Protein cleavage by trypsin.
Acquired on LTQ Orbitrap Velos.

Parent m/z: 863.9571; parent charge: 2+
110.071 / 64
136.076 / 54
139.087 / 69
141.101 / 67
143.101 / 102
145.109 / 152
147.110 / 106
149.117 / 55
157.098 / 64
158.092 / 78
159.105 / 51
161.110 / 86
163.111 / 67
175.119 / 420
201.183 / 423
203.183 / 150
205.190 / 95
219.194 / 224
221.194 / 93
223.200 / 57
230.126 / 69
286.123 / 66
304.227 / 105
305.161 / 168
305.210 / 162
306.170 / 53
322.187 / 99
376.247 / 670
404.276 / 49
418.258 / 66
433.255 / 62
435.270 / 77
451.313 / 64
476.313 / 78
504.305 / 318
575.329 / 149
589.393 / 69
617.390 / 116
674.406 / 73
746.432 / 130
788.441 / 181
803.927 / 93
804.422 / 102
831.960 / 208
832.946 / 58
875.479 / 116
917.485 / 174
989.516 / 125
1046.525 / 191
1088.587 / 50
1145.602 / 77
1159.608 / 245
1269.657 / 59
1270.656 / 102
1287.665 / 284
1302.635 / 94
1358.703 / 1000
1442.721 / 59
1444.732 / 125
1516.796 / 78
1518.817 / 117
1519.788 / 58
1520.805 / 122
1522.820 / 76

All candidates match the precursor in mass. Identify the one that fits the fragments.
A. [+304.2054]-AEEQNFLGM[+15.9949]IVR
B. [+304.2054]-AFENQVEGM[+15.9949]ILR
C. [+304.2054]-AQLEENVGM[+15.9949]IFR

Candidate C, [+304.2054]-AQLEENVGM[+15.9949]IFR. How many b and y ions does each candidate match? 2 for A, 2 for B and 11 for C.

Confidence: firm
Assignments: y1-NH3 at 158.09, y1 at 175.12, y2-NH3 at 305.16, intact tag at 305.21, y2 at 322.19, b1 at 376.25, y3 at 435.27, a2 at 476.31, b2 at 504.31, y5-CH4SO at 575.33, a3 at 589.39, b3 at 617.39, b4 at 746.43, y7-CH4SO at 788.44, precursor-CH4SO++ at 831.96, b5 at 875.48, y8-CH4SO at 917.49, b6 at 989.52, y9-CH4SO at 1046.53, b7 at 1088.59, b8 at 1145.60, y10-CH4SO at 1159.61, y11-CH4SO at 1287.67